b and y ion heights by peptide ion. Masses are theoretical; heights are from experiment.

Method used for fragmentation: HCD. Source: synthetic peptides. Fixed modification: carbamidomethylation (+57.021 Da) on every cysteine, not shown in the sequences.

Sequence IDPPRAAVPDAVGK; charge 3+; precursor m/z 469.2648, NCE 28
147.113(20) y1
204.134(70) y2
229.118(140) b2
293.663(70) y6 2+
303.203(20) y3
374.240(40) y4
489.267(10) y5
540.812(80) y11 2+
586.320(90) y6
589.338(999) y12 2+
646.852(80) y13 2+

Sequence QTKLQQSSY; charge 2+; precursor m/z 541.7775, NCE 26
182.081(999) y1
269.113(899) y2
356.145(180) y3
407.725(230) b7 2+
451.241(280) b8 2+
484.204(240) y4
599.351(150) b5
814.442(160) b7
853.441(130) y7
901.474(230) b8

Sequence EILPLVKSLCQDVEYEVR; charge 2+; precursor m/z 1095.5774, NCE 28
175.119(30) y1
274.187(60) y2
356.218(30) b3
403.230(20) y3
566.355(30) b5
665.423(130) b6
695.336(30) y5
763.369(140) y12 2+
794.404(110) y6
812.904(70) y13 2+
880.550(60) b8
909.431(20) y7
917.972(999) y15 2+
974.514(210) y16 2+
1031.056(30) y17 2+
1197.521(130) y9
1310.604(50) y10
1397.637(250) y11
1525.732(150) y12

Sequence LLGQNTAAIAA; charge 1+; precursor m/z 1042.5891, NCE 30
227.175(462) b2
412.255(444) b4
526.298(407) b5
627.346(314) b6
698.383(666) b7
769.420(999) b8
882.504(481) b9

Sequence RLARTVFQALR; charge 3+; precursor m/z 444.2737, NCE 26
175.119(999) y1
244.153(20) y4 2+
249.169(420) b4 2+
270.192(20) b2
288.203(70) y2
299.693(140) b5 2+
317.687(120) y5 2+
349.227(70) b6 2+
359.240(210) y3
422.761(80) b7 2+
486.791(160) b8 2+
487.299(300) y4
495.796(20) y8 2+
522.309(509) b9 2+
531.314(90) y9 2+
578.851(679) b10 2+
587.856(350) y10 2+
634.367(230) y5
733.436(60) y6
834.483(60) y7

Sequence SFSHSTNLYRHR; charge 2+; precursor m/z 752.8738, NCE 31
175.119(999) y1
235.108(70) b2
312.178(330) y2
459.199(160) b4
523.778(50) y8 2+
546.231(70) b5
592.308(180) y9 2+
631.342(50) y4
635.824(260) y10 2+
665.818(70) b11 2+
709.358(50) y11 2+
858.469(60) y6
874.405(70) b8
959.517(70) y7
1046.549(100) y8
1193.570(260) b10
1330.629(519) b11

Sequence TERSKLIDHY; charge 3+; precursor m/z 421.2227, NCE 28
182.081(545) y1
231.098(91) b2
301.666(227) b5 2+
319.140(409) y2
330.671(182) y5 2+
358.208(636) b6 2+
387.199(91) b3
414.751(91) b7 2+
434.167(454) y3
472.264(182) b8 2+
474.231(45) b4
516.285(136) y8 2+
540.793(999) b9 2+
547.251(636) y4
580.807(227) y9 2+
602.326(500) b5
660.335(227) y5
715.410(45) b6

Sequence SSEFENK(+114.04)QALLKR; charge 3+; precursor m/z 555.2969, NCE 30
175.071(310) b2
175.119(160) y1
303.214(110) y2
304.114(110) b3
416.298(230) y3
485.811(120) y7 2+
529.382(170) y4
542.833(330) y8 2+
600.419(260) y5
607.354(380) y9 2+
680.888(999) y10 2+
728.478(120) y6
745.410(739) y11 2+
788.926(230) y12 2+

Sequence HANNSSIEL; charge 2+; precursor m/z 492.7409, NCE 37
132.102(999) y1
209.103(675) b2
323.146(324) b3
437.189(324) b4
524.221(189) b5
611.253(405) b6
724.337(270) b7

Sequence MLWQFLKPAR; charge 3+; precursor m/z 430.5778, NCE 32
175.119(350) y1
245.132(130) b2
343.209(729) y3
366.232(160) y6 2+
430.261(290) y7 2+
471.304(350) y4
523.301(380) y8 2+
579.843(160) y9 2+
584.388(420) y5
731.456(999) y6
859.515(430) y7

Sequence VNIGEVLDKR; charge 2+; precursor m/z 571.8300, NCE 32
175.119(190) y1
214.119(719) b2
303.214(490) y2
315.700(20) y5 2+
327.203(50) b3
384.224(10) b4
408.732(80) y7 2+
418.241(50) y3
465.274(260) y8 2+
513.267(20) b5
522.296(220) y9 2+
531.325(110) y4
630.393(180) y5
759.436(140) y6
816.457(999) y7
929.541(410) y8
1043.584(50) y9